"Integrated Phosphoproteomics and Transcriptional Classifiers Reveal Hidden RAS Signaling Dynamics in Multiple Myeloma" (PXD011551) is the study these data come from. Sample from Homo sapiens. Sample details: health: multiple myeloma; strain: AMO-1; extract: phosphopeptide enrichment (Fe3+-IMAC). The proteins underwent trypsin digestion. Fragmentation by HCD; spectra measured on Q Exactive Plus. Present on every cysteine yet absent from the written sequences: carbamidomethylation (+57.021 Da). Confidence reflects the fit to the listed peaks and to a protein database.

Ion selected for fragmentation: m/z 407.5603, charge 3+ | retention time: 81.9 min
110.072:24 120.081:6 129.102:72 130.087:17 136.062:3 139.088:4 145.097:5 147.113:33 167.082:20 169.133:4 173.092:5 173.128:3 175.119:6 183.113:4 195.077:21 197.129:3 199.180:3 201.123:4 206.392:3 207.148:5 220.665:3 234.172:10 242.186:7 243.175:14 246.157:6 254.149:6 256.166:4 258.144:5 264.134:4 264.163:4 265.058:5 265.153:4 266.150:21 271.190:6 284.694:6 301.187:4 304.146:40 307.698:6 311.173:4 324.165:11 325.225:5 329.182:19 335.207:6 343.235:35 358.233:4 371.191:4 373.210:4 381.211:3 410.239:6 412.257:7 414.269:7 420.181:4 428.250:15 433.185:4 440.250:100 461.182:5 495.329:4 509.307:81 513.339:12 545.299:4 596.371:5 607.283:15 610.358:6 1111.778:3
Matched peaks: y1-H2O = 129.10; y1-NH3 = 130.09; y1 = 147.11; b2 = 242.19; int KAT = 301.19; y5²⁺ = 304.15; b6²⁺ = 307.70; y3-H2O = 325.23; y3 = 343.24; int ATVT = 373.21; y4-H3PO4 = 412.26; b4 = 414.27; int PS[Phospho]PV = 461.18; b5-H2O = 495.33; y5-H3PO4 = 509.31; b5 = 513.34; b6-H2O = 596.37; y5 = 607.28; y6-H3PO4 = 610.36
Match: LKATVTPS[Phospho]PVK
Confidence: very strong, 99%
PTMs: phosphorylation on S8 | Calculated mass: 1219.6577 Da | Share of listed intensity explained: 47% | Protein match: Nuclear ubiquitous casein and cyclin-dependent kinase substrate 1 (NUCKS1, Q9H1E3) | Residues: 174-184 | Organism: Homo sapiens | Observed mass: 1219.659 Da | Residues the ladder does not order: L1-K2, A3-T4, P7-S8, P9-V10